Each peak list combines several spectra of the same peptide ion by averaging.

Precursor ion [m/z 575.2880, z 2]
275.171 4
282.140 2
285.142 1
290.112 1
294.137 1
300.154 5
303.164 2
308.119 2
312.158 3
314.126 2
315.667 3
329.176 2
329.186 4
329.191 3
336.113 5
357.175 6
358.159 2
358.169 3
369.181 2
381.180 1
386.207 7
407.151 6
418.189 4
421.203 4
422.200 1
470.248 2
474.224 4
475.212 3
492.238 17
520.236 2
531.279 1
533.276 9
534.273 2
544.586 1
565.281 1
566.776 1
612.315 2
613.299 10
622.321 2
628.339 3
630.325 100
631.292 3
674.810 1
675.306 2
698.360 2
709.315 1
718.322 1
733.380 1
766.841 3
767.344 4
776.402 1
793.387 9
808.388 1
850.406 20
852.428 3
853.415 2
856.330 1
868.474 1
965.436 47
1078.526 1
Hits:
1. ALDGYPFGPGR [high, 99%]
Chemical formula: C53H76N14O15 | Order not fixed by the main ion series: P9-R11
What each peak is: 282.140 (b3-H2O) | 300.154 (b3) | 312.158 (y3-NH3) | 315.667 (y6++) | 329.176 (a4) | 329.191 (y3) | 336.113 (int(DGY)) | 357.175 (b4) | 369.181 (y4-NH3) | 386.207 (y4) | 474.224 (y9-H2O++) | 492.238 (a5) | 520.236 (b5) | 533.276 (y5) | 534.273 (y5 13C) | 566.776 (precursor-NH3++) | 613.299 (y6-NH3) | 630.325 (y6) | 793.387 (y7) | 850.406 (y8) | 965.436 (y9) | 1078.526 (y10)

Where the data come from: Organism: Zea mays. Fragmentation was carried out by CID.